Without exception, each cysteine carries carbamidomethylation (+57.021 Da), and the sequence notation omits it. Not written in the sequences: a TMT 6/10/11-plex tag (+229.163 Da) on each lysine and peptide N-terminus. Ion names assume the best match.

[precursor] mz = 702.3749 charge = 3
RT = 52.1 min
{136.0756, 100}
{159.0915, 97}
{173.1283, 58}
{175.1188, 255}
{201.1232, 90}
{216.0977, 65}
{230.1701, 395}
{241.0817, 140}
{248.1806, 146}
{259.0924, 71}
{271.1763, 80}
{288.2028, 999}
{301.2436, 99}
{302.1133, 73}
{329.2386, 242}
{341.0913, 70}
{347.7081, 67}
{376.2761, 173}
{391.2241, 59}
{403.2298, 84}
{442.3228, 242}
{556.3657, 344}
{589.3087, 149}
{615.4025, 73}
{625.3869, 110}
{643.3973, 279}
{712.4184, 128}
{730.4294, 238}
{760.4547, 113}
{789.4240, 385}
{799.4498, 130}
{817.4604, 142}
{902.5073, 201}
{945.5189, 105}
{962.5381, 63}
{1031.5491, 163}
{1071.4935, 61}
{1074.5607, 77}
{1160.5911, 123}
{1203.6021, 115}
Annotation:
175.1188,y1
288.2028,y2
403.2298,y3
589.3087,y4
789.4240,y6
902.5073,y7
1031.5491,y8
1160.5911,y9
329.2386,b1
442.3228,b2
556.3657,b3
643.3973,b4
730.4294,b5
817.4604,b6
945.5189,b7
1074.5607,b8
1203.6021,b9
271.1763,y2-NH3
625.3869,b4-H2O
712.4184,b5-H2O
799.4498,b6-H2O
301.2436,a1
615.4025,a4
173.1283,internal IS-CO
201.1232,internal IS
216.0977,internal SQ
241.0817,internal EE-H2O
259.0924,internal EE
302.1133,internal WD
159.0915,immonium W
230.1701,cleaved tag
Match: VLNSSSQEEISIWDIR (very strong)
Modified residues: only the fixed ones
Elemental formula: C89[13C]4H150N23[15N]O31
Theoretical neutral mass: 2104.1003 Da
Precursor error: +1.2 ppm
Neutral mass: 2104.103 Da

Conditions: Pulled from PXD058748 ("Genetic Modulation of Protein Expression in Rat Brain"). Sampled organism(s): Rattus norvegicus. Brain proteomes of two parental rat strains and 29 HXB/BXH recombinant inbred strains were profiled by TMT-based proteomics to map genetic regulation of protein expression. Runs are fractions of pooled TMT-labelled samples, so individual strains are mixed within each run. Recorded for this sample: material: whole brain. Peptides were produced with trypsin as the protease. Precursors were fragmented using HCD; instrument: Orbitrap Fusion.